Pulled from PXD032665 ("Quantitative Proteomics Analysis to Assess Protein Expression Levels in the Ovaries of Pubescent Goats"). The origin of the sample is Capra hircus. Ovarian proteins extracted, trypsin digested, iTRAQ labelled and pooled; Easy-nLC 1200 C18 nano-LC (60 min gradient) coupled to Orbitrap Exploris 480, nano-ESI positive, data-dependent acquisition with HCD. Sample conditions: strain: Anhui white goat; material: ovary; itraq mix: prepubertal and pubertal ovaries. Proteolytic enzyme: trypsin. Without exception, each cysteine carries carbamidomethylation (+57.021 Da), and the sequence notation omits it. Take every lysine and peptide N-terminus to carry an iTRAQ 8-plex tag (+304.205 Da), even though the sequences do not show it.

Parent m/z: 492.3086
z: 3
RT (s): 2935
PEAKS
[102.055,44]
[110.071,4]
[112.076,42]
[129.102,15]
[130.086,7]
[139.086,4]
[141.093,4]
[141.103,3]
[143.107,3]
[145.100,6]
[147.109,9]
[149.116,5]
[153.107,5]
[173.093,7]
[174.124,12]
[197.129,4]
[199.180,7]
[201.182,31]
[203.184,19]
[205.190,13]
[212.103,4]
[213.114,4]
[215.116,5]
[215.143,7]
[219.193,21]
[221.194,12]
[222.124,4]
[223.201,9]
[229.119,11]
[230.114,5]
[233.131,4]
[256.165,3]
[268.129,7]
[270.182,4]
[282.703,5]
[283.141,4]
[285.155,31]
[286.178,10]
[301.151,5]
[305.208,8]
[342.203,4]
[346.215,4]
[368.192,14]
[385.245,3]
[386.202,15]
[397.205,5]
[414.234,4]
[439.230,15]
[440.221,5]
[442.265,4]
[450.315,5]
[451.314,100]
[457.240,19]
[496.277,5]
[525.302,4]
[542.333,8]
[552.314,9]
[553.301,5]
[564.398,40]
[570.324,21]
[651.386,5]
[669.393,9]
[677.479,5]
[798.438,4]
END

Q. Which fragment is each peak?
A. 451.314 y1 +K; 564.398 y2 +I; 282.703 y2²⁺; 677.479 y3 +I; 442.265 b1 +H; 669.393 b3 +NL; 798.438 b4 +E; 651.386 b3-H2O; 102.055 E immonium; 110.071 H immonium; 305.208 whole tag

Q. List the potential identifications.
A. HNLEIIK (good)

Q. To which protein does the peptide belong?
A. DNA-dependent protein kinase catalytic subunit (PRKDC, A0A452EJK4), residues 2233 to 2239.